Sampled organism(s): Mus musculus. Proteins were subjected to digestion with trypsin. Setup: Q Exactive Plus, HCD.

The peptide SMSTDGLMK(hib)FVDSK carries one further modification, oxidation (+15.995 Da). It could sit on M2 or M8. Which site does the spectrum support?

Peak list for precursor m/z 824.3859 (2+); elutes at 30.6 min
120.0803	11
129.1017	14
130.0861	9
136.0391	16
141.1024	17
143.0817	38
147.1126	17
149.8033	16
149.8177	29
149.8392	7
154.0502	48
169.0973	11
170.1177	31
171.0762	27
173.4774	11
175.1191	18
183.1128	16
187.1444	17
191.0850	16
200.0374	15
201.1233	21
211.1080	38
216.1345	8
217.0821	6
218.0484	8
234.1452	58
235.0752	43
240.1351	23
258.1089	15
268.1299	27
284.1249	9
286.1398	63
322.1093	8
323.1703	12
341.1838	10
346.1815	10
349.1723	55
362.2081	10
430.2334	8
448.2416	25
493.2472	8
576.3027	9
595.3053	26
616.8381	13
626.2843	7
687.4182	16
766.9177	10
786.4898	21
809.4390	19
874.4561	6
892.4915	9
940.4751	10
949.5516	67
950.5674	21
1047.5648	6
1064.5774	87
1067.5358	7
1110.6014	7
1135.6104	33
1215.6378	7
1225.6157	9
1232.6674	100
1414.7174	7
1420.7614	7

Ion evidence (b2+ at 235.0752, y7+ at 940.4751 and y10+ at 1225.6157) fits M2, not M8. Result: site M2, SM(ox)STDGLMK(hib)FVDSK.

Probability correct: 90%
Annotation:
* 147.1126 = y1+
* 234.1452 = y2+
* 349.1723 = y3+
* 448.2416 = y4+
* 595.3053 = y5+
* 809.4390 = y6+
* 940.4751 = y7+
* 1110.6014 = y9+
* 1225.6157 = y10+
* 235.0752 = b2+
* 322.1093 = b3+
* 129.1017 = y1-H2O+
* 130.0861 = y1-NH3+
* 216.1345 = y2-H2O+
* 430.2334 = y4-H2O+
* 171.0762 = b2-CH4SO+
* 258.1089 = b3-CH4SO+
* 286.1398 = internal DGL
* 493.2472 = internal MK(hib)F
* 576.3027 = internal K(hib)FVD
* 120.0803 = imm F